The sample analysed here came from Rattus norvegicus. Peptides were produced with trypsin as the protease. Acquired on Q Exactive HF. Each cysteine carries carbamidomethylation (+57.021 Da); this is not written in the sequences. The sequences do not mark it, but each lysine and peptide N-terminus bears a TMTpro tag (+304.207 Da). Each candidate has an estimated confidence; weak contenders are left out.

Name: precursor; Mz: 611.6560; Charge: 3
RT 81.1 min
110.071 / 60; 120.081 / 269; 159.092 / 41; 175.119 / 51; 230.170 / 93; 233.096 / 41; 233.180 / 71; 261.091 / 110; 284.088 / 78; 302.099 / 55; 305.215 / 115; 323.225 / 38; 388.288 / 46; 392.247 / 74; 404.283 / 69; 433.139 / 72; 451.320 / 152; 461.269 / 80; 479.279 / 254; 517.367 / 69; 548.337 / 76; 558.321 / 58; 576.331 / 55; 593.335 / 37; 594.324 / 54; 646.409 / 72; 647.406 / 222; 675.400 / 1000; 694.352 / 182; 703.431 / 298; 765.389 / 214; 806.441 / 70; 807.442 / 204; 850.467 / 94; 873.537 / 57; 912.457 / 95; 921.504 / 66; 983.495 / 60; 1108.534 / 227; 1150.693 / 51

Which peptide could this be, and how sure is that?
VLEGM(ox)AFAGFVSER
How sure: very high

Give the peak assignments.
120.081: imm F
175.119: y1
305.215: whole tag
404.283: b1
517.367: b2
646.409: b3
694.352: y6
703.431: b4
765.389: y7
850.467: b5
912.457: y8
921.504: b6
983.495: y9

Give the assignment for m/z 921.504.
The ion b6 gives the peak at m/z 921.504; it corresponds to the first 6 residues (VLEGMA), charge 1+.

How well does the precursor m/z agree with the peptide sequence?
The deviation from the calculated m/z of 611.6560 is -0.1 ppm.